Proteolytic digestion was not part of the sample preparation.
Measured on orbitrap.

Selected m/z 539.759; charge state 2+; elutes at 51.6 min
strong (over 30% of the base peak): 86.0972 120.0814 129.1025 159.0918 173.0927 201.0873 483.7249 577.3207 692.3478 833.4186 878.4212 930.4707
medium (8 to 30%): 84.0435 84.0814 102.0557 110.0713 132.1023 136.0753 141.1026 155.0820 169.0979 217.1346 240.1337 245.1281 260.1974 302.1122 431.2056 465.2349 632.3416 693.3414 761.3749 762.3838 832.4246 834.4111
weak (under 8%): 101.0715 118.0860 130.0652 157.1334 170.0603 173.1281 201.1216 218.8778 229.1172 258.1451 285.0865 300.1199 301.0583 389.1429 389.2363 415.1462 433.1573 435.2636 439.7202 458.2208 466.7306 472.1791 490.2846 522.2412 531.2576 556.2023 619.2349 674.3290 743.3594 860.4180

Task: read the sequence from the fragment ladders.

The precursor ion (m/z 539.759, charge 2+) has a neutral mass of 1077.503 Da.

y series, read from the C-terminus, starting from water plus a proton (19.018):
y1 132.1023: +113.0845 = L/I
y2 260.1974: +128.0951 = K
y3 389.2363: +129.0389 = E
y4 490.2846: +101.0483 = T
y5 577.3207: +87.0361 = S
y6 692.3478: +115.0271 = D
y7 878.4212: +186.0734 = W
MH+ exceeds the last y ion by 200.09, corresponding to tentatively A + E, order unknown

Together the steps give (200.09 Da)WDSTEKL, with each open stretch written as its mass. L stands for leucine or isoleucine, which have the same mass.

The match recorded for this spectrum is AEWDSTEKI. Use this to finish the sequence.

AE accounts for the 200.09 gap (calc. 200.080).
Peptide mass: 1077.498 Da (calculated).

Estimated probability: 99%
Interpreted peaks:
  84.04 E-18 immonium
  84.08 K-17 immonium
  86.10 L/I immonium
  102.06 E immonium
  132.10 y1
  159.09 W immonium
  173.09 a2
  201.09 b2
  240.13 internal EK-18
  258.15 internal EK
  260.20 y2
  302.11 internal WD
  389.24 y3
  431.21 y7-17^2+
  433.16 internal DSTE
  439.72 y7^2+
  490.28 y4
  577.32 y5
  692.35 y6
  860.42 y7-18
  878.42 y7